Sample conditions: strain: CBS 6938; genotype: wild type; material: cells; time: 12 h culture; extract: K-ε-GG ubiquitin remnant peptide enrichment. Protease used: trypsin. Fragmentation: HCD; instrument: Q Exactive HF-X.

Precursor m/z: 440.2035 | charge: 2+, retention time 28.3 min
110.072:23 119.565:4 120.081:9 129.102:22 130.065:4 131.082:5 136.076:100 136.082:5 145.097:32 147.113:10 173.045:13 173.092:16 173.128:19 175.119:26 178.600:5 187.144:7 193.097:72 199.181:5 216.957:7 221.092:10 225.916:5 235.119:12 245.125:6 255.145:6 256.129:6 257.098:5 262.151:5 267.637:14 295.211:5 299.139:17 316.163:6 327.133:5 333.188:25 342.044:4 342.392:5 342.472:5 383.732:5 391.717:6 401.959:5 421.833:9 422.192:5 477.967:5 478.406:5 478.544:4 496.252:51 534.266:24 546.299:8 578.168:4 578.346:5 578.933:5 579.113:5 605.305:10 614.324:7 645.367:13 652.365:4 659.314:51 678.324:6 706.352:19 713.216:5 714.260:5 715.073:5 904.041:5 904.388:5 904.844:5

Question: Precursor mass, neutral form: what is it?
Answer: That works out to 878.392 Da: (m/z − 1.00728) × 2.

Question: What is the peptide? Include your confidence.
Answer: GYYYASR
Match probability: 99%

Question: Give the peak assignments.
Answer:
immonium Y 136.076
y1 175.119
a2 193.097
b2 221.092
y2-NH3 245.125
y2 262.151
int. YY-CO 299.139
y3-NH3 316.163
int. YY 327.133
y3 333.188
y4 496.252
y5 659.314

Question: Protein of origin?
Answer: Conserved oligomeric Golgi complex subunit 7 (A0A0F7SV81), residues 319 to 325.